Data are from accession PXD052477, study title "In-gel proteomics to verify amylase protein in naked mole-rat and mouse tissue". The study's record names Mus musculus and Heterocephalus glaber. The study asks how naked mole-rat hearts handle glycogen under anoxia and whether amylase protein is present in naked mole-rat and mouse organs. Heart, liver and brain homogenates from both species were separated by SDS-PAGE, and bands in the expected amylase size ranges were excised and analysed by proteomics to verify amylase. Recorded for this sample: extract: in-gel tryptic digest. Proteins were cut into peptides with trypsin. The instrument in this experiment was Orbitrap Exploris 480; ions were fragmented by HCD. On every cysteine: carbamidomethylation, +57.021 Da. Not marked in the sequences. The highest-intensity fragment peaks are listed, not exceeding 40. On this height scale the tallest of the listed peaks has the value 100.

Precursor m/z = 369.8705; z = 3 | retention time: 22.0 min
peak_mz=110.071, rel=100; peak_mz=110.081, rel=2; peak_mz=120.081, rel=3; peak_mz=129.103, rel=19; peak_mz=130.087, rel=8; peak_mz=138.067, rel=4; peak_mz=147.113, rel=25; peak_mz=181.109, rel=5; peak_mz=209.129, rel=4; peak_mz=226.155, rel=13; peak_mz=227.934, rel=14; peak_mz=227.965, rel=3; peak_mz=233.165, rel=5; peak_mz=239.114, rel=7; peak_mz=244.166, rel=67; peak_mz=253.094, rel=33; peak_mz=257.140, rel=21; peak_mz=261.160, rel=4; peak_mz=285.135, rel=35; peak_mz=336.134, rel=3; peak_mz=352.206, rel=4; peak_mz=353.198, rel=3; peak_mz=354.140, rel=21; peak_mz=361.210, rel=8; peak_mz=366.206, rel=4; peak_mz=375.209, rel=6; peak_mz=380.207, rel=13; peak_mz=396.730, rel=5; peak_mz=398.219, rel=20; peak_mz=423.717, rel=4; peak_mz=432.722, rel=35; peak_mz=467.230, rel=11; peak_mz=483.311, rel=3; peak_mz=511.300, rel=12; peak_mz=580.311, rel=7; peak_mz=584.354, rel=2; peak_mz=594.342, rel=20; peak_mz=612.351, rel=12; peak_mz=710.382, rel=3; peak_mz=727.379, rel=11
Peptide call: HFILTHDPK
Reliability: 99%
Precursor error: +2.2 ppm; Bonds covered: 7 of 8; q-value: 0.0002; From protein: D-amino-acid oxidase (Dao, A0AAX6SXE1); Position in protein: 225-233; Protein's organism: Heterocephalus glaber; Precursor neutral mass: 1106.590 Da
Fragment ions:
immonium H	110.071
immonium F	120.081
y1-H2O	129.103
y1-NH3	130.087
y1	147.113
y2-H2O	226.155
internal FI-CO	233.165
internal TH	239.114
y2	244.166
internal HD	253.094
a2	257.140
internal FI	261.160
b2	285.135
internal THD	354.140
b6-H2O^2	366.206
b6^2	375.209
b3-H2O	380.207
b3	398.219
b7-H2O^2	423.717
b7^2	432.722
a4	483.311
b4	511.300
a5	584.354
b5-H2O	594.342
b5	612.351
y6	710.382